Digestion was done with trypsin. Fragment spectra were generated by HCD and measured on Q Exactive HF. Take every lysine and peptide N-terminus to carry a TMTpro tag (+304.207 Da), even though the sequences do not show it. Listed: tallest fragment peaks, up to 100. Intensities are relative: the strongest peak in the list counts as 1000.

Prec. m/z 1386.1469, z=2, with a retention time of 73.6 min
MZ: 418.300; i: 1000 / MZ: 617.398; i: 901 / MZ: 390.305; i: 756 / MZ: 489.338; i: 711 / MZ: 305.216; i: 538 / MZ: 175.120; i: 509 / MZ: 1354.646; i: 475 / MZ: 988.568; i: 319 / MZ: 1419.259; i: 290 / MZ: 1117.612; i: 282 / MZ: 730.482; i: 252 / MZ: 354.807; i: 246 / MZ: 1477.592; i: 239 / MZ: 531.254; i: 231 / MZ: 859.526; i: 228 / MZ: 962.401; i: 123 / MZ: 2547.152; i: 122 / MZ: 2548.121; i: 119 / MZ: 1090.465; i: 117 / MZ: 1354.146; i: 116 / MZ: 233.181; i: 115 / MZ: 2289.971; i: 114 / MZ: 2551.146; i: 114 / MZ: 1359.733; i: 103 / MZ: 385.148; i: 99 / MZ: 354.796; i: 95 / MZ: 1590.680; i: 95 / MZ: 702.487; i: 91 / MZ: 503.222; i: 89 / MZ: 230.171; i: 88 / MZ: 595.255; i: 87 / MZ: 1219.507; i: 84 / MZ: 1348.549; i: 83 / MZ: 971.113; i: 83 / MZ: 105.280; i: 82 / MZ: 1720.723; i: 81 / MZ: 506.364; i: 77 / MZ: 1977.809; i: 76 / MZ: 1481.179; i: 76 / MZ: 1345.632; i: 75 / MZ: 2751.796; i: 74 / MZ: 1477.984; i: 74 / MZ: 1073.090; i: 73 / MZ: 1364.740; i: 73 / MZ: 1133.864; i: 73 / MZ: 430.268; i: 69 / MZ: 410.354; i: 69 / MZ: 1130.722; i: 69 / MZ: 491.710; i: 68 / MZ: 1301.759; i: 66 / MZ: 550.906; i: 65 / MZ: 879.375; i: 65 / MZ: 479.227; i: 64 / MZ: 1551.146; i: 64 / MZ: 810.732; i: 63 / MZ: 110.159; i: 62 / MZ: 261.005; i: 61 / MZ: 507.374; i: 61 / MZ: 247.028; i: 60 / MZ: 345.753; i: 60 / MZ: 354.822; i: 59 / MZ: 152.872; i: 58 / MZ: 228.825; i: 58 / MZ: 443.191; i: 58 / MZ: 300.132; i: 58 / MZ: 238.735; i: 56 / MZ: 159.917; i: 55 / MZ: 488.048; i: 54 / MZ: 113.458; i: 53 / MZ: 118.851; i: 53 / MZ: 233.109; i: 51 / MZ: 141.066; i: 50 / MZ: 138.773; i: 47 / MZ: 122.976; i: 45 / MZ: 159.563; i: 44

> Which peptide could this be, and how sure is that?
IAQLEEELEEEQGNMEAM[Oxidation]SDR, 95%

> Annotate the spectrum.
175.12: y1, 300.13: internal QGN, 305.22: intact tag, 390.31: a1, 418.30: b1, 489.34: b2, 531.25: y5-CH4SO, 595.26: y5, 617.40: b3, 702.49: a4, 730.48: b4, 859.53: b5, 962.40: y9-CH4SO, 988.57: b6, 1090.47: y10-CH4SO, 1117.61: b7, 1219.51: y11-CH4SO, 1348.55: y12-CH4SO, 1354.15: p-CH4SO++, 1359.73: b9, 1477.59: y13-CH4SO, 1590.68: y14-CH4SO, 1977.81: y17-CH4SO